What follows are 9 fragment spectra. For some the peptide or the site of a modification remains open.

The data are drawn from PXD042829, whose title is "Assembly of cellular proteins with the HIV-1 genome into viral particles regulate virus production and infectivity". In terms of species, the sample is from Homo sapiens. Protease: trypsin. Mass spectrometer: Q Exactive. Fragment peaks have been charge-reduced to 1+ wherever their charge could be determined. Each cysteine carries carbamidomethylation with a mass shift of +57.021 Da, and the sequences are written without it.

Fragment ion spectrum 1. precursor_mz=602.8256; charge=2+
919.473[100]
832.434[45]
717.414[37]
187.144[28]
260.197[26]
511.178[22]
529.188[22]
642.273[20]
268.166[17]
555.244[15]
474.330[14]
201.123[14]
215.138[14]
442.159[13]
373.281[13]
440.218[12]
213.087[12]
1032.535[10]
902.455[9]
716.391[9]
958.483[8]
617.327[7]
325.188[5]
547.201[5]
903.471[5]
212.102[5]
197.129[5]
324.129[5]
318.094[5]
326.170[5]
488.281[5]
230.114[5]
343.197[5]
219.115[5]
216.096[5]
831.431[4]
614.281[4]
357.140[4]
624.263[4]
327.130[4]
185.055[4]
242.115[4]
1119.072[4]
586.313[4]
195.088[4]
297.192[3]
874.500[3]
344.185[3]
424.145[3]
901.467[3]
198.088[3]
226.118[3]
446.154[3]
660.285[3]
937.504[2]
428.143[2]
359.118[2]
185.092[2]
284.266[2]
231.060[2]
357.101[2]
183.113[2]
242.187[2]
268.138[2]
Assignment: unassigned

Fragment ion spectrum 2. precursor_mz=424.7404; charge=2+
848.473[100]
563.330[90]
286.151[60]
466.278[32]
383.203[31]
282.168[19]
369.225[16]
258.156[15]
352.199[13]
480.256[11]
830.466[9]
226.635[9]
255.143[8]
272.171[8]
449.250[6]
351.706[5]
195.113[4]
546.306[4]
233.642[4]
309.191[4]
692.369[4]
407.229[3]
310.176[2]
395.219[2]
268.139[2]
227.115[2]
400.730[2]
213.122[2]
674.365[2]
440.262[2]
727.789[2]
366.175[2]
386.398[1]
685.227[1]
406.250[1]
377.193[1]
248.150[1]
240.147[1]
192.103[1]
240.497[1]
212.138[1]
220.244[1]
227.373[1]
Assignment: no peptide assigned

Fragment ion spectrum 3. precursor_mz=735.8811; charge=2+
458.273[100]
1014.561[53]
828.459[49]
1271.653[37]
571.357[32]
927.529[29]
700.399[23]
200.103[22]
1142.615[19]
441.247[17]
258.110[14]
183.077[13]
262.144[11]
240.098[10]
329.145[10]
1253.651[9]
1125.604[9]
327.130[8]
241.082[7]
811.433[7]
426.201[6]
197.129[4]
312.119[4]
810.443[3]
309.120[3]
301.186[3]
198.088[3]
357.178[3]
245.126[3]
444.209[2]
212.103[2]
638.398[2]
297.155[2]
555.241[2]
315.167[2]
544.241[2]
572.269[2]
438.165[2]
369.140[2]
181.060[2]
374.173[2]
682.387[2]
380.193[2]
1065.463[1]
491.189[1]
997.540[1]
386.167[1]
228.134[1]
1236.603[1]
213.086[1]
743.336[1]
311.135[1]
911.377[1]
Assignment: EQQASGQQKLPEK, favoured, 65%
Interpreted peaks: 1014.56 = y9, 927.53 = y8, 258.11 = b2, 240.10 = b2-H2O, 241.08 = b2-NH3, 544.24 = b5, 369.14 = b3-NH3, 997.54 = y9-NH3, 386.17 = b3

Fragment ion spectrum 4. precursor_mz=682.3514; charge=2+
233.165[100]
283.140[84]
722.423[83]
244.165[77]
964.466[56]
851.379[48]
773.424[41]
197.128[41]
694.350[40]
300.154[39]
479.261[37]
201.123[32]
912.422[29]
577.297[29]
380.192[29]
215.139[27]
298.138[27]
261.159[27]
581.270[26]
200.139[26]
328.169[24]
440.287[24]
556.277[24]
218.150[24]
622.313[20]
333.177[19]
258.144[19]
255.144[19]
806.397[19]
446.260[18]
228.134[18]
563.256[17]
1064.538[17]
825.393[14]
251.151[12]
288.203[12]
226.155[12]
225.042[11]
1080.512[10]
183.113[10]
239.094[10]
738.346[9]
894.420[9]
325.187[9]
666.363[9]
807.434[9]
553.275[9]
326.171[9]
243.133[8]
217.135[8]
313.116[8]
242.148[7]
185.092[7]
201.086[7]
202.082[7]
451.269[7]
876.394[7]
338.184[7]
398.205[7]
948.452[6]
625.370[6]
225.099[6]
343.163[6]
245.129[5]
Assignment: FLESNPVMIDAK, favoured, 80%
Interpreted peaks: 233.17 = a2, 773.42 = y7, 300.15 = internal-IDA, 201.12 = y2-NH3, 577.30 = y5, 261.16 = b2, 200.14 = y2-H2O, 328.17 = internal-PVM, 556.28 = internal-PVMID, 218.15 = y2, 333.18 = y3, 446.26 = y4, 398.21 = internal-SNPV

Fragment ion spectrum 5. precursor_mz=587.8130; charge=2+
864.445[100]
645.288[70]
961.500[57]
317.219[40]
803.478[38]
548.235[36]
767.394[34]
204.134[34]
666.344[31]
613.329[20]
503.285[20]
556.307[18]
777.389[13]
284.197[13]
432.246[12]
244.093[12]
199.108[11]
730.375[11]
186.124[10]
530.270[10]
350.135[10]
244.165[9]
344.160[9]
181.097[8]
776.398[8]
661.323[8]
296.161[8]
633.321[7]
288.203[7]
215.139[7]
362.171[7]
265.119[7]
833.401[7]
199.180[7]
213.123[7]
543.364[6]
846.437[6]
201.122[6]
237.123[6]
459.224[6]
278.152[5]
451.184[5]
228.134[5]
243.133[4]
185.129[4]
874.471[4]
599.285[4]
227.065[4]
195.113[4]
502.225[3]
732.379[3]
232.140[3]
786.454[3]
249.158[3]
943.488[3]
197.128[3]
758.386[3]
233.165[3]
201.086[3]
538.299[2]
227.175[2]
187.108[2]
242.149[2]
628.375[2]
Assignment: no reliable match

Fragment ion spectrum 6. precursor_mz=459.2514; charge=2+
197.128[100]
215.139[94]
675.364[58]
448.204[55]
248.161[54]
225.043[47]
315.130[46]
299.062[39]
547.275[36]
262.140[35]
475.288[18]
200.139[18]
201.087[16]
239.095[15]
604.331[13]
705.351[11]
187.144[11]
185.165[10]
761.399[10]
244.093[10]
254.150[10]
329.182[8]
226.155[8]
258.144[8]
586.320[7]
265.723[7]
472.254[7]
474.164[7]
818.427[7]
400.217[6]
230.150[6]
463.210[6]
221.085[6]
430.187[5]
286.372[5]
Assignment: VGTLVGEDK, probable, 90%; EIAENITK, outside chance, 5%
Calculated mass: 916.4866 Da
Interpreted peaks for the leading candidate: 448.20 = y4, 547.28 = y5, 262.14 = y2, 761.40 = y7, 258.14 = b3, 818.43 = y8, 230.15 = a3, 430.19 = y4-H2O

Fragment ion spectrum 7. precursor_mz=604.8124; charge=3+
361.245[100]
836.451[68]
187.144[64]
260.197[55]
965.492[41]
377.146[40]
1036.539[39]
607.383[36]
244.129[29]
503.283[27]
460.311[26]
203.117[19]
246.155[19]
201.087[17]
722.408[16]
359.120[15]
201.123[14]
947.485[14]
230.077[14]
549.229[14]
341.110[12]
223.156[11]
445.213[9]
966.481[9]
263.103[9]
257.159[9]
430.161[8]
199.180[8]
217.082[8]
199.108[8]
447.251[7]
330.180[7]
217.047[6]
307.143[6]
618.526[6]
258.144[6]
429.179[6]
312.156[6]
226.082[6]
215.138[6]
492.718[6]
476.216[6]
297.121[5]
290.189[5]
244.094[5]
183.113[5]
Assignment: unassigned

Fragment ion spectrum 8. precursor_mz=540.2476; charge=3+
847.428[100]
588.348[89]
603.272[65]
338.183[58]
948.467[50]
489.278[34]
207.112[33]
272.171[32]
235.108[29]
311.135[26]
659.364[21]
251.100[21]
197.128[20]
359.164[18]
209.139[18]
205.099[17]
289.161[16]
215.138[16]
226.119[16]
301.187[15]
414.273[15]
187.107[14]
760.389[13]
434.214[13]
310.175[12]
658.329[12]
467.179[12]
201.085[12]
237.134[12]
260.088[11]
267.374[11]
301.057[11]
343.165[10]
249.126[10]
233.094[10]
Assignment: none found

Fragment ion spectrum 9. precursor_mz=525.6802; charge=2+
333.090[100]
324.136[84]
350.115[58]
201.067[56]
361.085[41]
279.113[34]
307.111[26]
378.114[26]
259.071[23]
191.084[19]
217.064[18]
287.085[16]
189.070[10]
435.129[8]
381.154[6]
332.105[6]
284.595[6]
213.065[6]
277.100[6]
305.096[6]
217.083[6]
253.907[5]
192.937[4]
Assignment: unknown